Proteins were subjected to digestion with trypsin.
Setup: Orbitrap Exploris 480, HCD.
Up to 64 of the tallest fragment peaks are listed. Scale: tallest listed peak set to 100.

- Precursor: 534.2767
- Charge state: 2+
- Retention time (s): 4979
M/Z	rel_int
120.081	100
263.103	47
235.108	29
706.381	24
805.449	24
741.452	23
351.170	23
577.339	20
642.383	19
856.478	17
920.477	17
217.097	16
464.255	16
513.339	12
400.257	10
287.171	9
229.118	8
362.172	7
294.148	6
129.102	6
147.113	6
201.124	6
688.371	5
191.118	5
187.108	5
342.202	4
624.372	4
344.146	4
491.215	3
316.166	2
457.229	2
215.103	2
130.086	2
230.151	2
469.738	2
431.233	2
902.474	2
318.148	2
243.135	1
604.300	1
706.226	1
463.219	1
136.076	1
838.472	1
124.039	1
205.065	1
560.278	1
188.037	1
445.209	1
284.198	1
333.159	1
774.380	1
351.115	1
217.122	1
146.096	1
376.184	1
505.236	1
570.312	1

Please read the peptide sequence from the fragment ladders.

At charge 2+, a precursor m/z of 534.2767 gives a neutral mass of 1066.539 Da.

y series (read from the C-terminus; start 19.018, water plus a proton):
y1 147.113: +128.095 = K
y2 294.148: +147.035 = M(+15.99)
y3 351.170: +57.022 = G
y4 464.255: +113.085 = L/I
y5 577.339: +113.084 = L/I
y6 706.381: +129.042 = E
y7 805.449: +99.068 = V
y8 920.477: +115.028 = D
MH+ - last y ion: 147.07 = F

Beginning at a proton (1.007), read the b ions from the N-terminus:
b2 263.103: +262.096 = perhaps D + F, or M + M (order unknown)
b3 362.172: +99.069 = V
b4 491.215: +129.043 = E
b5 604.300: +113.085 = L/I

Peptide: FDVELLGM(+15.99)K | calculated mass: 1066.537 Da. Caveat: nothing in these steps tells L from I.

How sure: 0.99
Peak labels: {"120.081": "Imm-F", "129.102": "y1-H2O", "130.086": "y1-NH3", "147.113": "y1", "187.108": "internal DV-CO", "201.124": "internal VE-CO", "205.065": "internal GM(+15.99)", "215.103": "internal DV", "229.118": "internal VE", "230.151": "y2-CH4SO", "235.108": "a2", "243.135": "internal EL", "263.103": "b2", "284.198": "internal LLG", "287.171": "y3-CH4SO", "294.148": "y2", "318.148": "internal LGM(+15.99)", "333.159": "y3-H2O", "342.202": "internal VEL", "344.146": "internal DVE", "351.170": "y3", "362.172": "b3", "400.257": "y4-CH4SO", "431.233": "internal LLGM(+15.99)", "457.229": "internal DVEL", "463.219": "a4", "464.255": "y4", "491.215": "b4", "513.339": "y5-CH4SO", "577.339": "y5", "604.300": "b5", "642.383": "y6-CH4SO", "688.371": "y6-H2O", "706.381": "y6", "741.452": "y7-CH4SO", "805.449": "y7", "856.478": "y8-CH4SO", "902.474": "y8-H2O", "920.477": "y8"}